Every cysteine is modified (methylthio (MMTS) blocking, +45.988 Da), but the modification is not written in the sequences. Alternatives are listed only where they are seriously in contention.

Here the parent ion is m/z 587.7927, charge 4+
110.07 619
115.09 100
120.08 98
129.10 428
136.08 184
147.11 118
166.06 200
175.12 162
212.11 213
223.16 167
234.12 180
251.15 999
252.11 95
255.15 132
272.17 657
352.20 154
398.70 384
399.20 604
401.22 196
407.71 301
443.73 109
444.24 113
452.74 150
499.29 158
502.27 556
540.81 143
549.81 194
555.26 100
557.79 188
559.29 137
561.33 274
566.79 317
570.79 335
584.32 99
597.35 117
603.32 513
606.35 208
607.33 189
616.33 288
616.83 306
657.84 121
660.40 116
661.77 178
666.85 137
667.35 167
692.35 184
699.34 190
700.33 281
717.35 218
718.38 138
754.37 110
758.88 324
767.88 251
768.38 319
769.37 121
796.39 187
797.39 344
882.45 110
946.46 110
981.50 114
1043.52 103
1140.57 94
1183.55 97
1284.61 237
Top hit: LHTGGISTHVEVTSDPNTTEPR (prob. 99%)
Calculated mass: 2347.1404 Da
Error: +0.5 ppm
Matched intensity: 68%
Bond coverage: 13 of 21
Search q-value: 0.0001
Protein: Presequence protease, mitochondrial (CYM1, P32898)
Protein positions: 612-633
Species: Saccharomyces cerevisiae
Observed mass: 2347.142 Da
Order taken from the database: L1-H2, G4-H9, V10-E11, S14-D15
Fragment assignments: imm(H) = 110.07 | y1+ = 175.12 | int(PN) = 212.11 | a2+ = 223.16 | b2+ = 251.15 | y2-NH3+ = 255.15 | y2+ = 272.17 | b3+ = 352.20 | y7-H2O++ = 398.70 | y7-NH3++ = 399.20 | y3+ = 401.22 | y7++ = 407.71 | b9-H2O++ = 443.73 | b9++ = 452.74 | y4+ = 502.27 | b11-H2O++ = 557.79 | b6-H2O+ = 561.33 | b11++ = 566.79 | y5+ = 603.32 | b12-H2O++ = 607.33 | b12++ = 616.33 | b12++ iso1 = 616.83 | b13-H2O++ = 657.84 | b13++ = 666.85 | b13++ iso1 = 667.35 | y6-H2O+ = 699.34 | y6-NH3+ = 700.33 | y6+ = 717.35 | b15-H2O++ = 758.88 | b15++ = 767.88 | b15++ iso1 = 768.38 | y7-H2O+ = 796.39 | y7-NH3+ = 797.39

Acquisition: In terms of species, the sample is from Saccharomyces cerevisiae. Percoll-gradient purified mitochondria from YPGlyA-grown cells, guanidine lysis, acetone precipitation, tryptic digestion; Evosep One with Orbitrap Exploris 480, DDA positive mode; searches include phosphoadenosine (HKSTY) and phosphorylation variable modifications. Recorded for this sample: material: mitochondria; method: Orbitrap Exploris 480, DDA positive mode. Enzymatic digestion was performed using trypsin.